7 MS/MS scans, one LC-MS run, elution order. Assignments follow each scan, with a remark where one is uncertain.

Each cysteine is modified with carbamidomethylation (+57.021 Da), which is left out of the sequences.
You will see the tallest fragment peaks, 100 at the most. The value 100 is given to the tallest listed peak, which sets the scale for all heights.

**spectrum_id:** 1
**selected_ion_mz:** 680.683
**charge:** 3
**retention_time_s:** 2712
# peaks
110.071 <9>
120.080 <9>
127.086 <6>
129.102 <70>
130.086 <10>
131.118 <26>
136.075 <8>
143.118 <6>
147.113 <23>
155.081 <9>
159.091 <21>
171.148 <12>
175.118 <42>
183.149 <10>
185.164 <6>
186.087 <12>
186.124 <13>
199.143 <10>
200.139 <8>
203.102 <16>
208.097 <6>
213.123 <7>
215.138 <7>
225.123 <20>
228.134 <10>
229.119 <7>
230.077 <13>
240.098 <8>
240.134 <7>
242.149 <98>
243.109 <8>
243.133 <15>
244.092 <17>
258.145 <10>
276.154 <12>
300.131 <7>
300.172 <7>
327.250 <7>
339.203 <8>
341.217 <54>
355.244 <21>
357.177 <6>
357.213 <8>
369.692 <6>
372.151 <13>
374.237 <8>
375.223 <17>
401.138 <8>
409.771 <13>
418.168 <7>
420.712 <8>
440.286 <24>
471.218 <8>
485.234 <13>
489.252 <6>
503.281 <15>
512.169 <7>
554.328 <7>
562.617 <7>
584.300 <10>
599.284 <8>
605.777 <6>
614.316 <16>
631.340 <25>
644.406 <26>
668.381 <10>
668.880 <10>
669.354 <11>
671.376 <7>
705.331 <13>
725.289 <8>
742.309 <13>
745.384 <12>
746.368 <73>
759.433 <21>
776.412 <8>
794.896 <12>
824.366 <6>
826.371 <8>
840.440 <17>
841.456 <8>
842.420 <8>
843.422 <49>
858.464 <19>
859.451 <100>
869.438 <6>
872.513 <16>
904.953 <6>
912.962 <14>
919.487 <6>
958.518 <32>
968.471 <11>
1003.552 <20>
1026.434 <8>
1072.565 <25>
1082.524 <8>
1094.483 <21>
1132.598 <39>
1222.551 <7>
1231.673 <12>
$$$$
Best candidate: IQVVNDNGQNVLDQQVQ[+0.9840]K, probability 98%
Annotated peaks: y1-H2O (129.102), y1-NH3 (130.086), y1 (147.113), b2-NH3 (225.123), b2 (242.149), y2-H2O (258.145), y2 (276.154), NGQ internal (300.131), b3 (341.217), LDQ internal (357.177), y3-H2O (357.213), DQQ internal (372.151), y3 (375.223), NDNG internal (401.138), b4 (440.286), DQQV internal (471.218), LDQQ internal (485.234), y4 (503.281), b5 (554.328), y5-NH3 (614.316), y5 (631.340), b6 (669.354), y6 (746.368), y7-NH3 (842.420), y7 (859.451), y8 (958.518), b9 (968.471), y9 (1072.565), b10 (1082.524)

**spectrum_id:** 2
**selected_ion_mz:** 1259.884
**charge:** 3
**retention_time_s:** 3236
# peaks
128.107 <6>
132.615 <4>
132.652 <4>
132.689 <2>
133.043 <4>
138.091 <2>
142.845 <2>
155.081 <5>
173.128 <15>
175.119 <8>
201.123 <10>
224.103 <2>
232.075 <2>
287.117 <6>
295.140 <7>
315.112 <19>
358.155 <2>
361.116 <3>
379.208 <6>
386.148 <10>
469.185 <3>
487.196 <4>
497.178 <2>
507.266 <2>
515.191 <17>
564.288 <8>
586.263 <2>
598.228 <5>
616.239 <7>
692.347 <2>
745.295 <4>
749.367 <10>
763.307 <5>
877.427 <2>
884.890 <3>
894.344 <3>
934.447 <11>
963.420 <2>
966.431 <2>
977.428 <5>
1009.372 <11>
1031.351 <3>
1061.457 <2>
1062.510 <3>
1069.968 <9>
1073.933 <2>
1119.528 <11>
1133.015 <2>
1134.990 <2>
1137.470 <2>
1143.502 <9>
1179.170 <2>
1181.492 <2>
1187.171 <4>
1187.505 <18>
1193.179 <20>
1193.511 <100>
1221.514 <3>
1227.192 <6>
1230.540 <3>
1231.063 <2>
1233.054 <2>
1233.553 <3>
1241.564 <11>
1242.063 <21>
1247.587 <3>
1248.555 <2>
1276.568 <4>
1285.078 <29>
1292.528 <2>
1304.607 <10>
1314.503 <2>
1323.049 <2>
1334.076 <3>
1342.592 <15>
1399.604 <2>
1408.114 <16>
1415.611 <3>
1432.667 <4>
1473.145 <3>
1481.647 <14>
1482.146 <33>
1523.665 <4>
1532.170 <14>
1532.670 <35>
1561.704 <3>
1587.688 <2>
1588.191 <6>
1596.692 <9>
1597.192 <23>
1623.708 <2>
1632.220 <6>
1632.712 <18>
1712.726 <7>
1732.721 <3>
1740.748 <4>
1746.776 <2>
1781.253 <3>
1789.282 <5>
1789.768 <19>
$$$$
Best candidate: VTPGCAETFMDSPVFGQGQGQEQGQGQGQGQGQGFR, carrying a sodium ion in place of a proton (+21.982 Da) at an undetermined site, probability 90%
Annotated peaks: imm(C(cam)) (133.043), a2 (173.128), y1 (175.119), b2 (201.123), PGC internal (315.112), CAE internal (361.116), y3 (379.208), PGCA internal (386.148), y4 (507.266), PGCAE internal (515.191), y5 (564.288), b6 (586.263), PGCAET internal (616.239), y6 (692.347), y7 (749.367), y8 (877.427), y17²⁺ (884.890), y9 (934.447), b9 (963.420), y19²⁺ (977.428), y21-NH3²⁺ (1061.457), y10 (1062.510), y21²⁺ (1069.968), y11 (1119.528), y22-NH3²⁺ (1134.990), y22²⁺ (1143.502), y34³⁺ (1193.179), y24-NH3²⁺ (1233.054), y24-NH3²⁺ 13C (1233.553), y24²⁺ (1241.564), y24²⁺ 13C (1242.063), y12 (1247.587), y25-NH3²⁺ (1276.568), y25²⁺ (1285.078), y13 (1304.607), y26-NH3²⁺ (1334.076), y26²⁺ (1342.592), y27-NH3²⁺ (1399.604), y27²⁺ (1408.114), y14 (1432.667), y28-NH3²⁺ (1473.145), y28²⁺ (1481.647), y28²⁺ 13C (1482.146), y29-NH3²⁺ (1523.665), y29²⁺ (1532.170), y29²⁺ 13C (1532.670), y30-H2O²⁺ (1587.688), y30-NH3²⁺ (1588.191), y30²⁺ (1596.692), y30²⁺ 13C (1597.192), y31-NH3²⁺ (1623.708), y31²⁺ (1632.220), y31²⁺ 13C (1632.712), y33²⁺ (1740.748)

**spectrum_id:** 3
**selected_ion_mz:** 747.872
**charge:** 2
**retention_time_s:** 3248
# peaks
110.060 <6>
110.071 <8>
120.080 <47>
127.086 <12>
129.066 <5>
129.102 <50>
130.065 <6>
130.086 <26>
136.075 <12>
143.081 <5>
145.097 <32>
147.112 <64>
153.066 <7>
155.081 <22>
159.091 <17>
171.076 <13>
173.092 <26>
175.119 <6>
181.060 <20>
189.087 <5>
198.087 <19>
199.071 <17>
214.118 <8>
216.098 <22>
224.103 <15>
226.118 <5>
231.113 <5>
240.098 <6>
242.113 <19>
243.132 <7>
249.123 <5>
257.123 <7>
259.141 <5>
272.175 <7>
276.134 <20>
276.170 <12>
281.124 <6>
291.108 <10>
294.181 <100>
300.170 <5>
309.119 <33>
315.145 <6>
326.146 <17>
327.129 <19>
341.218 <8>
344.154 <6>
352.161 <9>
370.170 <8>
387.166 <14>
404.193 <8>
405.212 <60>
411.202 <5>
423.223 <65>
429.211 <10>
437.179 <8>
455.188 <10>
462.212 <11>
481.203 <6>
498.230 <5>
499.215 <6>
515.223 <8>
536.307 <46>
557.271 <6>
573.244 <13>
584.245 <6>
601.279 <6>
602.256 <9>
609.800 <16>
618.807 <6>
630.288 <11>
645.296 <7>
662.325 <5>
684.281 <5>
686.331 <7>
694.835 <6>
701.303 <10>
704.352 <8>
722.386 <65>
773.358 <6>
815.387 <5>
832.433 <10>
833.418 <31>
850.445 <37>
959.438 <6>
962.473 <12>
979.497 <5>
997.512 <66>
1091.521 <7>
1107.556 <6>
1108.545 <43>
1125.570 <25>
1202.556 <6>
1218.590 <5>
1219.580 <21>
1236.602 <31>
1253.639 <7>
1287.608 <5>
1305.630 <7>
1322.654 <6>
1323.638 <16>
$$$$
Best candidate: ATS[-18.0106]QQFQWIEFK, probability 85%
Annotated peaks: imm(F) (120.080), y1-H2O (129.102), y1-NH3 (130.086), TS[-18.0106]-CO internal (143.081), a2 (145.097), y1 (147.112), TS[-18.0106]-H2O internal (153.066), b2-H2O (155.081), imm(W) (159.091), TS[-18.0106] internal (171.076), b2 (173.092), S[-18.0106]Q internal (198.087), a3 (214.118), b3-H2O (224.103), b3 (242.113), IE internal (243.132), QQ internal (257.123), WI-CO internal (272.175), QF internal (276.134), y2-H2O (276.170), y2 (294.181), WI internal (300.170), QW internal (315.145), S[-18.0106]QQ internal (326.146), b4-H2O (352.161), b4 (370.170), QQF internal (404.193), y3-H2O (405.212), WIE-H2O internal (411.202), y3 (423.223), WIE internal (429.211), FQW internal (462.212), b5-NH3 (481.203), b5 (498.230), y4 (536.307), QWIE internal (557.271), y9-NH3²⁺ (618.807), b6 (645.296), y5 (722.386), b7 (773.358), y6-H2O (832.433), y6-NH3 (833.418), y6 (850.445), b8 (959.438), y7-H2O (979.497), y7 (997.512), y8-H2O (1107.556), y8-NH3 (1108.545), y8 (1125.570), y9-NH3 (1236.602), y9 (1253.639), y10-NH3 (1305.630), y10 (1322.654)

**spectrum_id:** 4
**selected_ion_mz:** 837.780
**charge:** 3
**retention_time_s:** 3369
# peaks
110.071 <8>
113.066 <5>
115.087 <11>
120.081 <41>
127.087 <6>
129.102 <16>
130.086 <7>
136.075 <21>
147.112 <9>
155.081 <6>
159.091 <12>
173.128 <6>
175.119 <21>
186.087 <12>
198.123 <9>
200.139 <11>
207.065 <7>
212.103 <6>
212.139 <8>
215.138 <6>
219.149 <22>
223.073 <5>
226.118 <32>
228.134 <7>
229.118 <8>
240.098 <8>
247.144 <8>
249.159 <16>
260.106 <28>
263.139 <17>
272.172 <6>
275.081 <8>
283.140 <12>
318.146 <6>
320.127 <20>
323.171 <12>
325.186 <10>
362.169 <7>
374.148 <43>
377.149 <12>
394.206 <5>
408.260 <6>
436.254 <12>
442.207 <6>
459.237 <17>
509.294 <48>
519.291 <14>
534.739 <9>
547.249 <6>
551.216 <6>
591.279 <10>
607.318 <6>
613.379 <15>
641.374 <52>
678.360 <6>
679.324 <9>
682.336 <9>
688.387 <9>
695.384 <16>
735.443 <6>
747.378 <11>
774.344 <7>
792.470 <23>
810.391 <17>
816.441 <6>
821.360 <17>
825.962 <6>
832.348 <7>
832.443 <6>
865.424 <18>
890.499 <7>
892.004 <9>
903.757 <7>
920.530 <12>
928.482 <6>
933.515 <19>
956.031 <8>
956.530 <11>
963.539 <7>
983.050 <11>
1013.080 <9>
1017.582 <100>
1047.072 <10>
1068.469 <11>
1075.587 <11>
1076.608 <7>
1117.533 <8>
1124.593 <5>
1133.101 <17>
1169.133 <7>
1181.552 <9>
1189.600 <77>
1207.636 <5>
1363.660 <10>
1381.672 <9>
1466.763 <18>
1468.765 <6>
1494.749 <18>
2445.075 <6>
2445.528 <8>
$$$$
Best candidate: unassigned

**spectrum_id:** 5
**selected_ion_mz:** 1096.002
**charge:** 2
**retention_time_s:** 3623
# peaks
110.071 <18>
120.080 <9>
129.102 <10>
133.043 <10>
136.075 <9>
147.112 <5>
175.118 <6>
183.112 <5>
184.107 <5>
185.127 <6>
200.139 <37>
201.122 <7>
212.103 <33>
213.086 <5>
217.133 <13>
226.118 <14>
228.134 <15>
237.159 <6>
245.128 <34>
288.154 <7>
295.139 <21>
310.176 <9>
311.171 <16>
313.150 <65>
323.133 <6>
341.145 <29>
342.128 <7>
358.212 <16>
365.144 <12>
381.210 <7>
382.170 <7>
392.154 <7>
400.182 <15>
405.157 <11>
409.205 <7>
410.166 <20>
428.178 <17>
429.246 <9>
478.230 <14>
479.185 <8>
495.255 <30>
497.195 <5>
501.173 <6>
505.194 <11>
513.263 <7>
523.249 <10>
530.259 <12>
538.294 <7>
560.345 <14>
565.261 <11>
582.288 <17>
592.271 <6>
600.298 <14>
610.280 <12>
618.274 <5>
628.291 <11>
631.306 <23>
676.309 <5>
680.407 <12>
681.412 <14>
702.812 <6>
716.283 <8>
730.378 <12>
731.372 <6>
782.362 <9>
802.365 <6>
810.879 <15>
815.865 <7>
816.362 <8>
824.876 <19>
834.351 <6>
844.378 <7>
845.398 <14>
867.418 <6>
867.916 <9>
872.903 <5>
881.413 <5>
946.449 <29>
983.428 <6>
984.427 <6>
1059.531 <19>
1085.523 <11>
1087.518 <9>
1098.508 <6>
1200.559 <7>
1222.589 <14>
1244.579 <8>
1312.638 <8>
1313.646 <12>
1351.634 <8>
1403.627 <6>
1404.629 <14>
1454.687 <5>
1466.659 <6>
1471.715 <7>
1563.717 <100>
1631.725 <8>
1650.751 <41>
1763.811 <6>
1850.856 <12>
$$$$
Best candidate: S[-18.0106]DGVSLSPDEYITDVTGYYK, probability 55% or SD[-18.0106]GVSLSPDEYITDVTGYYK, probability 30%
Annotated peaks under the best match: y1-H2O (129.102), imm(Y) (136.075), y1 (147.112), SLS internal (288.154), y2 (310.176), a4 (313.150), b4-H2O (323.133), b4 (341.145), PDE internal (342.128), a5 (400.182), b5-H2O (410.166), b5 (428.178), PDEY internal (505.194), b6-H2O (523.249), y4 (530.259), a7 (600.298), b7-H2O (610.280), PDEYI internal (618.274), b7 (628.291), y5 (631.306), y6 (730.378), y13²⁺ (782.362), y7 (845.398), y8 (946.449), y9 (1059.531), y10 (1222.589), y11 (1351.634), y12 (1466.659), y13 (1563.717), y14 (1650.751), y15 (1763.811), y16 (1850.856)

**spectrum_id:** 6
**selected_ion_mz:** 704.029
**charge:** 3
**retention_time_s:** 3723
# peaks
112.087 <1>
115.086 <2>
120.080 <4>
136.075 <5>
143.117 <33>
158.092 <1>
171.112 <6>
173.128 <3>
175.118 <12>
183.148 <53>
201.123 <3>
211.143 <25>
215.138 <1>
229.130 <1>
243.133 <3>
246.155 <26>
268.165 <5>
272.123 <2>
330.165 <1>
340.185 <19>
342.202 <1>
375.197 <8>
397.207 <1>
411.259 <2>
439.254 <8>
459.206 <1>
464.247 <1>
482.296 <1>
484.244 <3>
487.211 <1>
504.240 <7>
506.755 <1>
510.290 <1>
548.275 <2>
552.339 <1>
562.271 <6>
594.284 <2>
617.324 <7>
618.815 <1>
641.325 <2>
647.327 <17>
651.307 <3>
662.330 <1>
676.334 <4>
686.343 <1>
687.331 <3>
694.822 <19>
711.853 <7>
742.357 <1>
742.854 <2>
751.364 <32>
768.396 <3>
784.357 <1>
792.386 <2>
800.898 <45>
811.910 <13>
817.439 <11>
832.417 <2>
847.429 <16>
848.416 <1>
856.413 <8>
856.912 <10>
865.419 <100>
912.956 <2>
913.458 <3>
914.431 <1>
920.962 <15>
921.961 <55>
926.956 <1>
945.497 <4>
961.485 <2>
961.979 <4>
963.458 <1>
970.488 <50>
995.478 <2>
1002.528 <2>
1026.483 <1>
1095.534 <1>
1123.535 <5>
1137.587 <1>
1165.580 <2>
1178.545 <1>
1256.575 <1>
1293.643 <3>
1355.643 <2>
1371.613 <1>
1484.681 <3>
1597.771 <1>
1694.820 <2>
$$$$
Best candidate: no confident match

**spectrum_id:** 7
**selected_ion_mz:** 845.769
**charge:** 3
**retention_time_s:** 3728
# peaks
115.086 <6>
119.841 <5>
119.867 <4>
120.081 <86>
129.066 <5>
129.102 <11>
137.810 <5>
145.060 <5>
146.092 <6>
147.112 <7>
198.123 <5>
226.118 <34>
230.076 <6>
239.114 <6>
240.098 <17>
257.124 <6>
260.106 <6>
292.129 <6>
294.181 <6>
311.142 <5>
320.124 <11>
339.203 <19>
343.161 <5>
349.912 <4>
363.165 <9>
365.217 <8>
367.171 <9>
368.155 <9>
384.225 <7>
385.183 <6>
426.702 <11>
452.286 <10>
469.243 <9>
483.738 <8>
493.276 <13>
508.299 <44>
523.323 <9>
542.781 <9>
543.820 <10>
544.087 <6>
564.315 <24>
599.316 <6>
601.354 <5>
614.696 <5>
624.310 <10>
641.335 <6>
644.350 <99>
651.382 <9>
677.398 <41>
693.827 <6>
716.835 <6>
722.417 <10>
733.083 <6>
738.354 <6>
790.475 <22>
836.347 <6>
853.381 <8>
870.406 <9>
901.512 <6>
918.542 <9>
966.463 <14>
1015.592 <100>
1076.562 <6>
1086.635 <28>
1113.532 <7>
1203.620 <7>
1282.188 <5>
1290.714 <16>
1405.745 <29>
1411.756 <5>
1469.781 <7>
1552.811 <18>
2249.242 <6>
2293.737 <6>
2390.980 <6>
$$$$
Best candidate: QQQKQN[+0.9840]NIFN[+0.9840]GFAPQILAQAFK, probability 50% or QQQKQNN[+0.9840]IFN[+0.9840]GFAPQILAQAFK, probability 45%
Annotated peaks under the best match: imm(F) (120.081), y1-H2O (129.102), y1 (147.112), PQ-CO internal (198.123), PQ internal (226.118), N[+0.9840]N internal (230.076), b2-H2O (239.114), b2-NH3 (240.098), b2 (257.124), y2 (294.181), FN[+0.9840]G internal (320.124), y6²⁺ (339.203), N[+0.9840]NI internal (343.161), y3 (365.217), b3-H2O (367.171), b3-NH3 (368.155), LAQA internal (384.225), b3 (385.183), b7-H2O²⁺ (426.702), PQIL internal (452.286), b8-NH3²⁺ (483.738), y4 (493.276), y9²⁺ (508.299), PQILA internal (523.323), y10²⁺ (543.820), y5 (564.315), b5-NH3 (624.310), b5 (641.335), PQILAQ internal (651.382), y6 (677.398), b6-H2O (738.354), y7 (790.475), b7-NH3 (853.381), b7 (870.406), y8-NH3 (901.512), y8 (918.542), b8-NH3 (966.463), y9 (1015.592), y10 (1086.635), b9-NH3 (1113.532), y12 (1290.714), y13 (1405.745), y14 (1552.811)

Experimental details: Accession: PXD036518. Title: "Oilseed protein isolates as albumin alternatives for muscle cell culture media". Alkaline extraction (pH 12.5), acid precipitation (pH 4.5), resolubilization at pH 7.2, 3 kDa ultrafiltration; DTT/IAA, S-trap trypsin digestion; nanoLC C18 100-min gradient, Orbitrap Exploris 480 DDA. The sample: organism: Brassica napus; material: rapeseed protein isolate; extract: alkaline extraction, acid precipitation, soluble at pH 7.2, ultrafiltration 3 kDa. Proteins were digested with trypsin. The peptide ions were fragmented by HCD; the mass spectrometer was Orbitrap Exploris 480.